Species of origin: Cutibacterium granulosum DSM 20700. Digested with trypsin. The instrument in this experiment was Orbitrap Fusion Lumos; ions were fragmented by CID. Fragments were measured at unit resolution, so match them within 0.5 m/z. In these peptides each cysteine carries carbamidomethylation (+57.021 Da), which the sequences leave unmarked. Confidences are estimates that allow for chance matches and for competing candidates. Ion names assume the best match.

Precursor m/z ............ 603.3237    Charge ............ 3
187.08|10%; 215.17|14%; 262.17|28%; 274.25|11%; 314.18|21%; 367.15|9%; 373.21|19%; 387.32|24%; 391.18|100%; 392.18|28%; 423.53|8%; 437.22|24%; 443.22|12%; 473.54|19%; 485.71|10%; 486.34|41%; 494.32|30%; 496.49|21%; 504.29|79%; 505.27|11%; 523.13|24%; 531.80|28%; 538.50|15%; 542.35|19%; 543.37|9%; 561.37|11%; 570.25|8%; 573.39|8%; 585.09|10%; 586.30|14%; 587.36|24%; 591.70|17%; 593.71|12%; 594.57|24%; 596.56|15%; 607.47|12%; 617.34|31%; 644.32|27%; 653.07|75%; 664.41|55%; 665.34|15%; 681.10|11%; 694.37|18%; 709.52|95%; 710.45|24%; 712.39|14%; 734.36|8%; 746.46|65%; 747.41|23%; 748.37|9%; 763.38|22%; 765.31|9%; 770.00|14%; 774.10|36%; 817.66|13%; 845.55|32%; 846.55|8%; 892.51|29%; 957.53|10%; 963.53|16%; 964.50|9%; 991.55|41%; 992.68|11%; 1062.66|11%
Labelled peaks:
ion	m/z
y2+	262.17
y3+	391.18
y4+	504.29
y5+	617.34
y6+	746.46
y7+	845.55
y7++	423.53
y9++	538.50
b8+	963.53
b9+	1062.66
b9++	531.80
b10++	596.56
b11++	653.07
b12++	709.52
b13++	774.10
y3-H2O+	373.21
y8-NH3+	957.53
b5-H2O+ or b10-H2O++	587.36
b14++ or y14-H2O++	817.66
y3+ 13C	392.18
y4+ 13C	505.27
y6+ 13C	747.41
y7+ 13C	846.55
b8+ 13C	964.50
Proposed sequence: RFTSLQTEVELLESR
How sure: 99%
Could also be: -
Modified residues: none
Molecular formula: C78H130N22O27
Monoisotopic mass: 1806.9476 Da
Error: +0.9 ppm
Intensity explained: 52%
Bond coverage: 7 of 14
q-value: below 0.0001
Order not fixed by the main ion series: R1-Q6, T7-E8, S14-R15